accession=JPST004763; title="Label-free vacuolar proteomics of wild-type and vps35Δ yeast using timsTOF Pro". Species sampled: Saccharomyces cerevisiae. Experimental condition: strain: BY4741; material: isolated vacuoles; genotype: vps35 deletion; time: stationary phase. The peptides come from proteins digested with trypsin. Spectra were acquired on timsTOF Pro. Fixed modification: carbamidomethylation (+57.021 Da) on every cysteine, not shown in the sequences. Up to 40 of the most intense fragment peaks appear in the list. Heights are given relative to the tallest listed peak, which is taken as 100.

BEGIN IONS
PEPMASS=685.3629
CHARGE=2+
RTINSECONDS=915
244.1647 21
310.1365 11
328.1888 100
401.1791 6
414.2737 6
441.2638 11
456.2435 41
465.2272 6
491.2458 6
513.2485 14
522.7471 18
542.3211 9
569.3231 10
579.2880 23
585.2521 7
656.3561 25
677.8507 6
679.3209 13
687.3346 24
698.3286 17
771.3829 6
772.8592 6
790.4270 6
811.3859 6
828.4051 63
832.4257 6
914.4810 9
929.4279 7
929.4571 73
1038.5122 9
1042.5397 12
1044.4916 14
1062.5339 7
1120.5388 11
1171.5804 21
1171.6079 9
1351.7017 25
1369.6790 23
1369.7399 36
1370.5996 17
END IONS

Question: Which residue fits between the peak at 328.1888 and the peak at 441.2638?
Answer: Taking the difference yields 113.0750, in agreement with leucine or isoleucine (L/I), residue mass 113.0841.

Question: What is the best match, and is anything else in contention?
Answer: VVELTGDSLPDPK
Certainty: 99%

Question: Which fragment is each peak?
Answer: 244.1647 = y2; 310.1365 = int PDP; 328.1888 = b3; 441.2638 = b4; 456.2435 = y4; 465.2272 = y9^2; 542.3211 = b5; 569.3231 = y5; 656.3561 = y6; 771.3829 = y7; 811.3859 = y8-NH3; 828.4051 = y8; 914.4810 = b9; 929.4571 = y9; 1042.5397 = y10; 1171.5804 = y11